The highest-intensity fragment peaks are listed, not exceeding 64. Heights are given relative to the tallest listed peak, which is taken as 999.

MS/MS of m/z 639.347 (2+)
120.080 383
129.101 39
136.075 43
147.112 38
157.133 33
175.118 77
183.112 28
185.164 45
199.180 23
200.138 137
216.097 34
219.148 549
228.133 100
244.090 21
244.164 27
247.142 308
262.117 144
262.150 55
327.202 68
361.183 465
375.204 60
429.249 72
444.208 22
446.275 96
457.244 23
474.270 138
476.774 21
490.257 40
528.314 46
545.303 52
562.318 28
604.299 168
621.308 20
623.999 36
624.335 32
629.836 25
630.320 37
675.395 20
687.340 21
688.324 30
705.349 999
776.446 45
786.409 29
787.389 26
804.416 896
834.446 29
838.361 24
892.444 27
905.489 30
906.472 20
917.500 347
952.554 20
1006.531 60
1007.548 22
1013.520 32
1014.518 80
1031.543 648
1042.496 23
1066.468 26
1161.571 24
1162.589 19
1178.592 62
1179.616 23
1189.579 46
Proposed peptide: VFNLVTNEVSR
Confidence: firm
PTMs: none
Theoretical neutral mass: 1276.6776 Da
Explained intensity: 84%
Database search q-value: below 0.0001
Source protein: peptidylprolyl isomerase (cyn-15, Q9U1Q3)
Species: Caenorhabditis elegans
Explained peaks: 120.08 -> F immonium, 175.12 -> y1, 200.14 -> internal NL-CO, 216.10 -> internal TN, 219.15 -> a2, 228.13 -> internal NL, 244.09 -> internal NE, 247.14 -> b2, 262.12 -> internal FN, 262.15 -> y2, 327.20 -> internal NLV, 361.18 -> b3, 444.21 -> internal VTNE, 446.28 -> a4, 457.24 -> b4-NH3, 474.27 -> b4, 490.26 -> y4, 604.30 -> y5, 687.34 -> y6-H2O, 688.32 -> y6-NH3, 705.35 -> y6, 786.41 -> y7-H2O, 787.39 -> y7-NH3, 804.42 -> y7, 917.50 -> y8, 1013.52 -> y9-H2O, 1014.52 -> y9-NH3, 1031.54 -> y9, 1161.57 -> y10-NH3, 1178.59 -> y10

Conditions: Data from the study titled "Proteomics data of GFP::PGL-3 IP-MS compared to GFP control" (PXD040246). Sample from Caenorhabditis elegans. Recorded for this sample: material: embryos; treatment: heat stress (26 °C); extract: GFP-Trap immunoprecipitation. The enzyme used for digestion was trypsin. Spectra from Orbitrap Exploris 480, fragmentation method HCD.